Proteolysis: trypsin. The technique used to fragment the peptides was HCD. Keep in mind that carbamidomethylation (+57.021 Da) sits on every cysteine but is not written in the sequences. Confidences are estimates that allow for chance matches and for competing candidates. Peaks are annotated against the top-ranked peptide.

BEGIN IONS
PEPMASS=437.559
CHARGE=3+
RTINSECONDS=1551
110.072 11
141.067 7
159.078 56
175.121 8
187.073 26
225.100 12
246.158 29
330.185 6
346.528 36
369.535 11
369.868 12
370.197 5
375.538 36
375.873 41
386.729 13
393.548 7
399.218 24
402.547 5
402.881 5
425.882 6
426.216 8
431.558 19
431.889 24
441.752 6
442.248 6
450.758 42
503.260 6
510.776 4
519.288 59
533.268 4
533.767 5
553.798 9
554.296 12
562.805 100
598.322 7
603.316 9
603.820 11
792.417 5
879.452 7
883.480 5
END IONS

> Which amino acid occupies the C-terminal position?
Arginine (R).

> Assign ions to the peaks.
110.072	immonium H
159.078	a2
175.121	y1
187.073	b2
225.100	int. SH
246.158	y2
330.185	y5(2+)
346.528	y8(3+)
375.538	y9(3+)
375.873	y9(3+) 13C
386.729	y6(2+)
399.218	y10(3+)
431.558	parent-18(3+)
431.889	parent-17(3+)
441.752	y7-18(2+)
442.248	y7-17(2+)
450.758	y7(2+)
503.260	y4
510.776	y8-17(2+)
519.288	y8(2+)
553.798	y9-18(2+)
554.296	y9-17(2+)
562.805	y9(2+)
598.322	y10(2+)
883.480	y7-17

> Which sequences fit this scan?
DASHQIRQEAR [99%]